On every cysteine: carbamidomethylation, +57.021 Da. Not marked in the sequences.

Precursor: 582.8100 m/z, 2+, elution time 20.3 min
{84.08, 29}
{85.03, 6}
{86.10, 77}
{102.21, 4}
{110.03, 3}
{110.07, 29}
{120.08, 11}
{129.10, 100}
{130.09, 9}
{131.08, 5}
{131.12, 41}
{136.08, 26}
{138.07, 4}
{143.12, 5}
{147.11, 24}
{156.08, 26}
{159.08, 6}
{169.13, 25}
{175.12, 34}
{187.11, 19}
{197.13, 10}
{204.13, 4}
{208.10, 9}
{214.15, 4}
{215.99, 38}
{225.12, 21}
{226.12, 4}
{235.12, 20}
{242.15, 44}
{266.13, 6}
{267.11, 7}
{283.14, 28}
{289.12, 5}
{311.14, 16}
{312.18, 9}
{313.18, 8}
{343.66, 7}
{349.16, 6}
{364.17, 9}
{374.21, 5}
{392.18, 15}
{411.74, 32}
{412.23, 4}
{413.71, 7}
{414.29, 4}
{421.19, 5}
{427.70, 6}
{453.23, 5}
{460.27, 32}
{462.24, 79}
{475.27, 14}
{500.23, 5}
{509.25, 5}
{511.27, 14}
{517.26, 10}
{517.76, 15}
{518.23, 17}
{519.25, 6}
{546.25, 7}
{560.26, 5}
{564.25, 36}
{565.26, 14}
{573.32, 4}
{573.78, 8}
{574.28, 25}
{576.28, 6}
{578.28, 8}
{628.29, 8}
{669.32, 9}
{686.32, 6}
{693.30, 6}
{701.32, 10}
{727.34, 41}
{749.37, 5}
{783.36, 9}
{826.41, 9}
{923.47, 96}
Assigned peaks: y1 175.12 | y3 374.21 | y4 511.27 | y6 727.34 | y6^2+ 364.17 | y7 826.41 | y7^2+ 413.71 | y8 923.47 | y8^2+ 462.24 | b2 242.15 | y8-H2O^2+ 453.23 | y9-H2O^2+ 517.26 | y9-NH3^2+ 517.76 | b2-NH3 225.12 | a2 214.15 | imm L/I 86.10 | imm H 110.07
Best candidate: IQPVSEHQAR (99%)
Mass error: +0.6 ppm
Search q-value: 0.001
Source protein: A-kinase anchor protein 9 (Akap9, Q70FJ1)
Protein positions: 2060-2069
Species: Mus musculus
Measured neutral mass: 1163.605 Da
Residues the ladder does not order: I1-Q2, S5-E6, Q8-A9

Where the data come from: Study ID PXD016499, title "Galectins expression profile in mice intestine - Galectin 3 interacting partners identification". The material is from Mus musculus. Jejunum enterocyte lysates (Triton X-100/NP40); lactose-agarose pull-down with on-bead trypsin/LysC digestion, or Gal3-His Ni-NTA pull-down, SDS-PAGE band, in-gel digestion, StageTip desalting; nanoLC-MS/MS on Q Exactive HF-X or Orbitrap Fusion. Sample conditions: strain: C57BL/6; material: jejunum enterocytes. Digested with trypsin. Frag. method: HCD.